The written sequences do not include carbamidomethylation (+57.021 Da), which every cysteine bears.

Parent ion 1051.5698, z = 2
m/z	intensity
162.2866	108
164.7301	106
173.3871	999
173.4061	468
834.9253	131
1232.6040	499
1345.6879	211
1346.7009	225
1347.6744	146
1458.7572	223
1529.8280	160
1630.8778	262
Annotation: 1232.6040 -> y11; 1345.6879 -> y12; 1458.7572 -> y13; 1630.8778 -> y15; 1529.8280 -> b15; 1346.7009 -> y12 13C
Interpretation: GSLTLTALLSEAEKDEIVGR
Reliability: 90%
Molecular formula: C90H156N24O33
Monoisotopic mass: 2101.1267 Da
Matched intensity: 45%
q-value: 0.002
Protein's organism: Ferrimicrobium acidiphilum
Termini: one end was not made by the enzyme

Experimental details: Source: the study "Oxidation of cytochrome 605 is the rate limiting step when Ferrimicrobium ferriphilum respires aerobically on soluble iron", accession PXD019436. Sample from Ferrimicrobium acidiphilum DSM 19497. Recorded for this sample: run type: fraction series; strain: DSM 19497; material: cells; fraction: basic reverse phase fraction 11. Peptides were produced with trypsin as the protease. The instrument in this experiment was Orbitrap Fusion; ions were fragmented by HCD.